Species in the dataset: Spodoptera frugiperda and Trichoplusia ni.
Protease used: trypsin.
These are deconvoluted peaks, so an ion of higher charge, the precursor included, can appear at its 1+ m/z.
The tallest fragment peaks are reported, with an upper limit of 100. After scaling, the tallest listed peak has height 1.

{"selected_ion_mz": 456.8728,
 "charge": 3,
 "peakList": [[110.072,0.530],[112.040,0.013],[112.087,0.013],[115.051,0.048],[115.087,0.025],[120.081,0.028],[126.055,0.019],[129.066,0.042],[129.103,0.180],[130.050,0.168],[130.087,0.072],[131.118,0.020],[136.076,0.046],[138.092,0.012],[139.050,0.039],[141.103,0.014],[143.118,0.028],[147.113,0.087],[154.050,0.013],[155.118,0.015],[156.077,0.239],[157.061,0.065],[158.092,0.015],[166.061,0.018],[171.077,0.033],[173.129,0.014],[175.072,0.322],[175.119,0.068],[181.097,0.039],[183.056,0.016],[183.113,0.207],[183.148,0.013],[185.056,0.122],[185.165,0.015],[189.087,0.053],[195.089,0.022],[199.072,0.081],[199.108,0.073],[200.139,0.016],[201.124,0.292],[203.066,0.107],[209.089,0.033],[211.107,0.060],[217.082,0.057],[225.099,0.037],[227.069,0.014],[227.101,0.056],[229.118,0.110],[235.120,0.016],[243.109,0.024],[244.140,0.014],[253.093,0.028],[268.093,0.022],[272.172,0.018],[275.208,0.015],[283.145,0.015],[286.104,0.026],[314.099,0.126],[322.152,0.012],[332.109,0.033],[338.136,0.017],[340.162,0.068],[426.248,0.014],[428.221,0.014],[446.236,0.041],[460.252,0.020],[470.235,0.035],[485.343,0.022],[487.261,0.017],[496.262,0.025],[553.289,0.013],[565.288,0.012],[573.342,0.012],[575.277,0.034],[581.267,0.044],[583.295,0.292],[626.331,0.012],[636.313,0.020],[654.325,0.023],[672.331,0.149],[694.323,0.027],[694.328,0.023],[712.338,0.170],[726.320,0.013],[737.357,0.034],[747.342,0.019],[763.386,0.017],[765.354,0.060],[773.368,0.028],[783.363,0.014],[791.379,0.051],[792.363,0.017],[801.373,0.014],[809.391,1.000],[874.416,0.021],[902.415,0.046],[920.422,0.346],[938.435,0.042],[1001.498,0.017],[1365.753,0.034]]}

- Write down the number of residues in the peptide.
  12 residues in total.

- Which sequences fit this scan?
  DSEVEPESRPSH
Posterior probability: 99%
Runners-up: none

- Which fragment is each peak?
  {"imm. H": 110.072, "imm. R-NH3": 112.087, "y1+": 156.077, "a2+": 175.072, "b2-H2O+": 185.056, "internal SE-CO": 189.087, "internal SE-H2O": 199.072, "internal EP-CO": 199.108, "internal EV-CO": 201.124, "b2+": 203.066, "internal EV-H2O": 211.107, "internal SE": 217.082, "y2-H2O+": 225.099, "internal EP": 227.101, "internal EV": 229.118, "y2+": 243.109, "internal SR": 244.140, "y5-H2O++": 283.145, "b3-H2O+": 314.099, "y3-H2O+": 322.152, "b3+": 332.109, "y3+": 340.162, "internal PESR": 470.235, "y4+": 496.262, "y5-H2O+": 565.288, "y5+": 583.295, "internal PESRPS": 654.325, "y6-H2O+": 694.328, "y6+": 712.338, "y7-H2O+": 791.379, "y7-NH3+": 792.363, "y7+": 809.391, "y8-H2O+": 920.422, "y8+": 938.435}

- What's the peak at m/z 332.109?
  At m/z 332.109 the ion is b3+, which denotes the first 3 residues (DSE), charge 1+.